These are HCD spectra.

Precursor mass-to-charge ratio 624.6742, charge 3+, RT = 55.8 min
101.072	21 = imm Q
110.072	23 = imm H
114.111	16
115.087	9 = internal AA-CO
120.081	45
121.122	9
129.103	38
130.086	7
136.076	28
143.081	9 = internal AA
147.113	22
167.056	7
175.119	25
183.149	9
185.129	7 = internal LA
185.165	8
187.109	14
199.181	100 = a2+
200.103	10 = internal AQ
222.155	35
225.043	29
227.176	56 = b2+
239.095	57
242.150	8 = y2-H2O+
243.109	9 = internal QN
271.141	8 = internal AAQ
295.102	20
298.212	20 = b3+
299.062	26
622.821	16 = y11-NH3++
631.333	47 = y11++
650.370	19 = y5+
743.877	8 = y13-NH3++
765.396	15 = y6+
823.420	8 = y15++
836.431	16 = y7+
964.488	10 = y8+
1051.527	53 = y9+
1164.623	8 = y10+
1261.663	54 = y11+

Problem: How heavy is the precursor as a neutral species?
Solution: A neutral mass of 1871.001 Da follows from (m/z − 1.00728) × 3.

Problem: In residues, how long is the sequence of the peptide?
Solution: 17 amino acid residues.

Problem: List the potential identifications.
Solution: LLAAQNPLSQADRPHQL (confidence 99%)

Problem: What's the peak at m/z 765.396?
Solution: The peak at m/z 765.396 comes from y6+, that is, the last 6 residues (DRPHQL), charge 1+.

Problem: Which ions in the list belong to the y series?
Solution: y5, y6, y7, y8, y9, y10, y11 and y15.